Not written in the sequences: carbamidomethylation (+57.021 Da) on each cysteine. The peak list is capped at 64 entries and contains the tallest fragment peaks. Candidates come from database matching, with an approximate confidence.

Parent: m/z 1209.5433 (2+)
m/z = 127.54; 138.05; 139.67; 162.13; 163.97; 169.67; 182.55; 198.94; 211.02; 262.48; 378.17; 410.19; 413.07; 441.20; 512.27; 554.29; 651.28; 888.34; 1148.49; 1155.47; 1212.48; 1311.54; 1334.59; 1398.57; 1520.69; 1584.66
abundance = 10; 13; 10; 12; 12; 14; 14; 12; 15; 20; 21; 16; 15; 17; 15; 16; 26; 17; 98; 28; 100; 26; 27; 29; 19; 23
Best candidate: VYDLETLWSVGPEYDDQM[+15.9949]NK (90%)
Modified residues: oxidation on M18
Elemental formula: C107H156N24O38S
Calculated mass: 2417.0733 Da
Neutral mass: 2417.072 Da
Stretches of unproven order: V1-D3, L4-L7, P12-D15, D16-K20
What each peak is:
1212.48 y10
1148.49 y10-CH4SO
1398.57 y12
1155.47 y9
1334.59 y12-CH4SO
1311.54 y11
651.28 y5
1584.66 y13
378.17 b3

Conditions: Organisms in this study: Spodoptera frugiperda and Trichoplusia ni. Sample details: strain: High Five; material: cells; extract: tryptic peptides, high pH reversed-phase prefractionated; method: MaxQuant Andromeda peak list, HCD FTMS. Proteins were subjected to digestion with trypsin. The software merged each recognised isotope cluster into one peak at charge 1.